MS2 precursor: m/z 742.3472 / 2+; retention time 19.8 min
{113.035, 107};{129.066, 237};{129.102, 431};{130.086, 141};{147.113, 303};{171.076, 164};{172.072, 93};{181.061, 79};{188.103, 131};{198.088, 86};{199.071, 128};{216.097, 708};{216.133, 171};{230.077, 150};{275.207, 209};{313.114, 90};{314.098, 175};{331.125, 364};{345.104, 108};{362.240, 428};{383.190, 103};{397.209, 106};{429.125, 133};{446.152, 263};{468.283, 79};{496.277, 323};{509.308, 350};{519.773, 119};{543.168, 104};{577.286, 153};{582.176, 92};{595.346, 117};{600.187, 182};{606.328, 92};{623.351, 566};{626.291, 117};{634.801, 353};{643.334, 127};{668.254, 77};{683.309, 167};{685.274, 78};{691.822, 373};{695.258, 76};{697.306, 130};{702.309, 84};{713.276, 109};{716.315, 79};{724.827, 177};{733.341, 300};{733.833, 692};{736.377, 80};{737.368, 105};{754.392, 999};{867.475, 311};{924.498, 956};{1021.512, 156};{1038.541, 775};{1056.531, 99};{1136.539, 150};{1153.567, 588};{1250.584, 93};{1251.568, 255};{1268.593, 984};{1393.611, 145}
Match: TNDDNGLMNFSKK
ID confidence: 99%
Molecular formula: C61H98N18O23S; Monoisotopic mass: 1482.6773 Da; Error: +1.7 ppm; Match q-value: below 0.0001; Source protein: Cytochrome-c peroxidase (Amuc_1091, B2UR32); Location: 368-380; Taxon: Akkermansia muciniphila; Measured neutral mass: 1482.680 Da; Order taken from the database: none
Peak assignments: 147.113 = y1, 275.207 = y2, 362.240 = y3, 509.308 = y4, 623.351 = y5, 754.392 = y6, 867.475 = y7, 924.498 = y8, 1038.541 = y9, 519.773 = y9 2+, 1153.567 = y10, 577.286 = y10 2+, 1268.593 = y11, 634.801 = y11 2+, 691.822 = y12 2+, 216.097 = b2, 331.125 = b3, 446.152 = b4, 129.102 = y1-H2O, 130.086 = y1-NH3, 606.328 = y5-NH3, 736.377 = y6-H2O, 737.368 = y6-NH3, 1021.512 = y9-NH3, 1136.539 = y10-NH3, 1250.584 = y11-H2O, 1251.568 = y11-NH3, 626.291 = y11-NH3 2+, 683.309 = y12-NH3 2+, 198.088 = b2-H2O, 199.071 = b2-NH3, 313.114 = b3-H2O, 314.098 = b3-NH3, 429.125 = b4-NH3, 543.168 = b5-NH3, 600.187 = b6-NH3, 713.276 = b7-NH3, 188.103 = a2, 733.341 = p-H2O 2+, 733.833 = p-NH3 2+, 172.072 = int NG, 216.133 = int SK, 230.077 = int ND, 345.104 = int NDD

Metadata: Source organism: Akkermansia muciniphila ATCC BAA-835. The sample: strain: MucT (ATCC BAA-835); material: cells; medium: basal medium; treatment: vehicle control; time: 12 h. Protease used: trypsin. Mass spectrometer Orbitrap Exploris 480, fragmentation HCD.